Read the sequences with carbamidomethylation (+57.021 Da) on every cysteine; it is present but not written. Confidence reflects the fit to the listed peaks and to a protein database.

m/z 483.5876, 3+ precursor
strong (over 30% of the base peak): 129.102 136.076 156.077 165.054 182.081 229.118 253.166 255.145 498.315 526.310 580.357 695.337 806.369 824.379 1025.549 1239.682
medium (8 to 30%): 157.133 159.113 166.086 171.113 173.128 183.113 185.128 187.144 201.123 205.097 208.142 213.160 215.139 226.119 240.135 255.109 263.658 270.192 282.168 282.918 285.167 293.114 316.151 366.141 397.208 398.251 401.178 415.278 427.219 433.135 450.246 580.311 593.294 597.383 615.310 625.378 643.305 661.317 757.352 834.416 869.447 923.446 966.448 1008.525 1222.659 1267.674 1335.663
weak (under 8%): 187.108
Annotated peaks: 136.076 = imm Y | 182.081 = y1 | 201.123 = VE-CO internal | 229.118 = VE internal | 253.166 = b2-NH3 | 255.145 = b4-NH3^2+ | 263.658 = b4^2+ | 270.192 = b2 | 285.167 = RQ internal | 293.114 = y2-H2O | 398.251 = b3 | 401.178 = EDR internal | 498.315 = a4 | 526.310 = b4 | 580.311 = y4 | 597.383 = a5 | 625.378 = b5 | 695.337 = y5 | 806.369 = y6-H2O | 824.379 = y6 | 869.447 = b7 | 923.446 = y7 | 1008.525 = b8-NH3 | 1025.549 = b8 | 1239.682 = a10 | 1267.674 = b10 | 1335.663 = y10
Likeliest peptide: LRQQVEDRLEY (confidence 0.99)
Modifications: none; Calculated mass: 1447.7419 Da; Share of listed intensity explained: 57%; Taxon: Caenorhabditis elegans; Precursor neutral mass: 1447.741 Da; Order not fixed by the main ion series: L9-E10

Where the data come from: The sample was sourced from Caenorhabditis elegans. Experimental condition: strain: syp-4::ha(ie29); gfp::cosa-1(meIs8); genotype: HA-tagged SYP-4, GFP-tagged COSA-1; material: meiotic nuclei from germline; time: young adult (48 hours after L1); medium: peptone-enriched nematode growth medium with E. coli OP50; treatment: bait: anti-HA antibody (SYP-4::HA); extract: anti-HA immunoprecipitation, in-gel digestion. Peptides were generated by digestion with chymotrypsin.